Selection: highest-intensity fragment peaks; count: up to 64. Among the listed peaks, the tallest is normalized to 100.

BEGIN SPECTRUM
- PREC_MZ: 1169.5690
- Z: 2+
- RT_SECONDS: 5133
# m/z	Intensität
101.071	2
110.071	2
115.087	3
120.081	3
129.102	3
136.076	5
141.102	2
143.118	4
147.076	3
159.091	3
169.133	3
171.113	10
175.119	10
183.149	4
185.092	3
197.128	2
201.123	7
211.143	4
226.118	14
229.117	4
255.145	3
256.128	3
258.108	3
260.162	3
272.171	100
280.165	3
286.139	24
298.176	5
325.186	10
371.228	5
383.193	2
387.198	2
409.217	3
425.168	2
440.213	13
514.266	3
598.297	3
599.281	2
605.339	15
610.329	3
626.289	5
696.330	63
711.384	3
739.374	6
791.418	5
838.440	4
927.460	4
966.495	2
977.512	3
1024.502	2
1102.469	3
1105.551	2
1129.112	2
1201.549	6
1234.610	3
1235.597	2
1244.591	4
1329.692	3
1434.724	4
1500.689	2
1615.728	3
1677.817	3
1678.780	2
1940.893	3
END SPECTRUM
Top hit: GLDIPQVDWIVQYDPPDDPR
Assignment confidence: high, 99%
Close rivals: n/a
Mods: none; Elemental formula: C106H156N26O34; Calculated monoisotopic mass: 2337.1277 Da; From protein: Probable ATP-dependent RNA helicase pitchoune (pit, Q9VD51); Observed mass: 2337.123 Da
Ions assigned:
175.119: y_1+
272.171: y_2+
387.198: y_3+
599.281: y_5+
696.330: y_6+
1102.469: y_9+
1201.549: y_10+
1500.689: y_12+
1615.728: y_13+
171.113: b_2+
286.139: b_3+
838.440: b_8+
1024.502: b_9+
255.145: y_2-NH3+
143.118: a_2+
183.149: internal IP-CO
201.123: internal LD-CO
211.143: internal IP
226.118: internal PQ
229.117: internal LD
325.186: internal PQV
425.168: internal DPPD
440.213: internal PQVD
514.266: internal VDWI
626.289: internal PQVDW
739.374: internal PQVDWI
101.071: Imm-Q
136.076: Imm-Y
159.091: Imm-W

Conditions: The sample was obtained from Drosophila melanogaster. The proteins underwent trypsin digestion. Instrument: Q Exactive (fragmentation by HCD).